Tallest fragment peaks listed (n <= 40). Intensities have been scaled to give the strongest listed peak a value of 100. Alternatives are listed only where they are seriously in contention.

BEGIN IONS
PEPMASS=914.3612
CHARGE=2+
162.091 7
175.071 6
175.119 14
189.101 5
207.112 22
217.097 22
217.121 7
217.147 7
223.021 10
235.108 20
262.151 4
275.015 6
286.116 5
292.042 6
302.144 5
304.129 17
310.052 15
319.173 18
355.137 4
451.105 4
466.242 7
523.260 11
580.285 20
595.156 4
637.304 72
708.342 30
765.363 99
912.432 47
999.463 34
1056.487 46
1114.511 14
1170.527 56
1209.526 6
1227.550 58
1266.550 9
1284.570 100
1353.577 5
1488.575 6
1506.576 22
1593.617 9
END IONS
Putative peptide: FSSC(cys)GGGGGSFGAGGGFGSR (fairly high)
Modified residues: cysteinylation on C4; Theoretical neutral mass: 1826.7101 Da; Error: -1.2 ppm; Bond coverage: 17 of 19; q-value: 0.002; Protein match: Keratin, type II cytoskeletal 1 (KRT1, P04264)
Peak assignments: 175.071 (SS internal), 175.119 (y1), 207.112 (a2), 217.097 (b2-18), 235.108 (b2), 262.151 (y2), 292.042 (SC(cys)-18 internal), 302.144 (y3-17), 304.129 (b3-18), 310.052 (SC(cys) internal), 319.173 (y3), 466.242 (y4), 523.260 (y5), 580.285 (y6), 637.304 (y7), 708.342 (y8), 765.363 (y9), 912.432 (y10), 999.463 (y11), 1056.487 (y12), 1170.527 (y14), 1227.550 (y15), 1266.550 (y16-18), 1284.570 (y16), 1488.575 (y17-18), 1506.576 (y17), 1593.617 (y18)

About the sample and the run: The sample was obtained from Homo sapiens. The study tests a T2A self-cleaving peptide and a non-cleavable mutant as matched controls for TurboID proximity labeling, so that the protein of interest is present in both experimental and control setups. It is applied to find interactors of the glucocorticoid receptor and the SARS-CoV-2 nucleocapsid and NSP7 proteins in doxycycline-inducible human cells. Sample conditions: material: cells; extract: streptavidin pull-down of biotinylated proteins. The peptides result from digestion with trypsin. Spectrometer: Q Exactive HF. Where isotope peaks gave a fragment's charge, it was converted to its singly charged m/z.